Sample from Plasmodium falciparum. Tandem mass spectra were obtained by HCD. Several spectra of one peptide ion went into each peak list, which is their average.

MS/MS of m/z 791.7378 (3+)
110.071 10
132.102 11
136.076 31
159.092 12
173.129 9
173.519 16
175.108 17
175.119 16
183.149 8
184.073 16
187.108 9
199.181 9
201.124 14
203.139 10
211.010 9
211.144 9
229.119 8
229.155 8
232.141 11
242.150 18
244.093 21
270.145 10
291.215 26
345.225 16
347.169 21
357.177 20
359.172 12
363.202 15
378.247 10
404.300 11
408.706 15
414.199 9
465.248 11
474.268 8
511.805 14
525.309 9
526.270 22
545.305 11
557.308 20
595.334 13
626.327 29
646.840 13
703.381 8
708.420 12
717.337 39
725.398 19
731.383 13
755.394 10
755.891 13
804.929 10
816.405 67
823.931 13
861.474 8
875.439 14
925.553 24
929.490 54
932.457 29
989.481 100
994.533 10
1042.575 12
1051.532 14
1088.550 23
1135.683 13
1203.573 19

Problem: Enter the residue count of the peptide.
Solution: Residues: 21.

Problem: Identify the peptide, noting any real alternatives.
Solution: (+144.10)-SDPLC(+57.02)VLLQDVGGGSWAELGR
Confidence: 0.99
Other contenders: none found

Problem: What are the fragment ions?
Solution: y1 +R (175.119) | y3 +LG (345.225) | y4 +E (474.268) | y5 +A (545.305) | y6 +W (731.383) | y8 +GS (875.439) | y9 +G (932.457) | y10 +G (989.481) | y11 +V (1088.550) | y12 +D (1203.573) | b1 +(+144.10)-S (232.141) | b2 +D (347.169) | b4 +PL (557.308) | b5 +C(+57.02) (717.337) | b6 +V (816.405) | b7 +L (929.490) | b8 +L (1042.575) | PL-CO internal (183.149) | PL internal (211.144) | LQ internal (242.150) | QD internal (244.093) | LQD internal (357.177) | imm(W) (159.092)

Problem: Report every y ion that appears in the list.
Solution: y1, y3, y4, y5, y6, y8, y9, y10, y11 and y12.

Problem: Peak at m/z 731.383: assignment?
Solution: The peak at m/z 731.383 comes from y6, that is, the last 6 residues (WAELGR), charge 1+.